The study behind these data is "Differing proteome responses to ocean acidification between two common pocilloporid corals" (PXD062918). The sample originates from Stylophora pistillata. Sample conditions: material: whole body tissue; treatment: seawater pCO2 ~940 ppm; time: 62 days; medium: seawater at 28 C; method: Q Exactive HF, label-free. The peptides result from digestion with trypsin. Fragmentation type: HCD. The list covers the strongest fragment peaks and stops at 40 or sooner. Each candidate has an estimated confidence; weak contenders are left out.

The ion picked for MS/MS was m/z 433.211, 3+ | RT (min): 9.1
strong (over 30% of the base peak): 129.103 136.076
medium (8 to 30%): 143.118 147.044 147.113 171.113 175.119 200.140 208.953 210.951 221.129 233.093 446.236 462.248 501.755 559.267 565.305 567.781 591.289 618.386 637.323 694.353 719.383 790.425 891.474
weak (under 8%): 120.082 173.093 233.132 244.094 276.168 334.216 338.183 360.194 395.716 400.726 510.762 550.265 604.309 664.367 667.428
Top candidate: YNETAKEWTR
ID confidence: 99%
Modified residues: none
Molecular formula: C57H84N16O19
Theoretical neutral mass: 1296.6099 Da
Backbone bonds with an ion: 9 of 9
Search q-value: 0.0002
Protein match: Ubiquitin-conjugating enzyme E2-17 kDa (eff, A0A2B4RUY8)
Residues: 134-143
Species: Stylophora pistillata
Measured neutral mass: 1296.611 Da
Explained peaks: {"136.076": "immonium Y", "591.289": "y4", "567.781": "y9++", "559.267": "y9-NH3++", "462.248": "y3", "175.119": "y1", "501.755": "y8-H2O++", "790.425": "y6", "719.383": "y5", "446.236": "y7++", "891.474": "y7", "200.140": "int(AK)", "360.194": "y5++", "173.093": "int(TA)", "510.762": "y8++", "244.094": "int(NE)", "276.168": "y2", "395.716": "y6++"}